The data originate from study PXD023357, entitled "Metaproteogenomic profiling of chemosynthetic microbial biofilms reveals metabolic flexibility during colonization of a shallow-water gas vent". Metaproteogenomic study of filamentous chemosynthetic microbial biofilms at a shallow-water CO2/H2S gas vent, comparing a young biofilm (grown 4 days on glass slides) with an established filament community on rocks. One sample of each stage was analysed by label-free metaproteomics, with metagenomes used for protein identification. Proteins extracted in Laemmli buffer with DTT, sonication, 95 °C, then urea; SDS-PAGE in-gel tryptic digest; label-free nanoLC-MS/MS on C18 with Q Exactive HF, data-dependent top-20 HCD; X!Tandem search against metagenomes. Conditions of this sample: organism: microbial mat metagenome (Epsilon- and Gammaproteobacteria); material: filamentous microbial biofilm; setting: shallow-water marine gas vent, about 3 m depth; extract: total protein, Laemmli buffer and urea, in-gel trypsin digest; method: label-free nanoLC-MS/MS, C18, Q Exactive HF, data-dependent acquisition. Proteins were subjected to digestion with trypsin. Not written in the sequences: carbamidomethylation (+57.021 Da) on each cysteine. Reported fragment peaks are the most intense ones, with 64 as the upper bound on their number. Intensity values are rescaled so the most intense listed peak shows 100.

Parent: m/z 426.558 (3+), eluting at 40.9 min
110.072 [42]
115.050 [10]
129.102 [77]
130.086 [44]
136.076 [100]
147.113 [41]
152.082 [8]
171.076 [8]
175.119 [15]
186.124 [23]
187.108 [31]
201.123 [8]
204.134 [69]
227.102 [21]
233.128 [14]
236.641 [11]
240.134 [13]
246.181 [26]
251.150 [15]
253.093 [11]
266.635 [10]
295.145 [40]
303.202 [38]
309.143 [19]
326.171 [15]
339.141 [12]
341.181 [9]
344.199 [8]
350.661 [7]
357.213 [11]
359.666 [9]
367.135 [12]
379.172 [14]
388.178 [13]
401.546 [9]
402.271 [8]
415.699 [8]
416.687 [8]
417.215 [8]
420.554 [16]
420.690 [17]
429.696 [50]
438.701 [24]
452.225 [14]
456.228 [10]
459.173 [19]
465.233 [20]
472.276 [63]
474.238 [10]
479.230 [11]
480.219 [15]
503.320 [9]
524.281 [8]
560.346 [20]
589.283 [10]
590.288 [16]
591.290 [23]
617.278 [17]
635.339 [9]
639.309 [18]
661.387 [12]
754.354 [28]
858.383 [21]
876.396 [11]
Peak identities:
110.07,imm(H)
115.05,b2
129.10,y1-H2O
130.09,y1-NH3
147.11,y1
186.12,y2-H2O
187.11,y2-NH3
201.12,internal-TV
204.13,y2
251.15,internal-HL
253.09,internal-DH
303.20,y3
309.14,b6++
339.14,a4
350.66,b7-H2O++
357.21,internal-GTVV
359.67,b7++
367.14,b4
379.17,b8-H2O++
388.18,b8++
402.27,y4
420.55,p-H2O+++
429.70,b9-H2O++
438.70,b9++
452.23,a5
479.23,b10-H2O++
480.22,b5
503.32,y5
589.28,a6
617.28,b6
661.39,y7
858.38,b9-H2O
876.40,b9
Match: GGDHLHTGTVVGK, 99%
Modified residues: none | Matched intensity: 55% | Bond coverage: 10 of 12 | Measured neutral mass: 1276.652 Da | Order taken from the database: D3-H4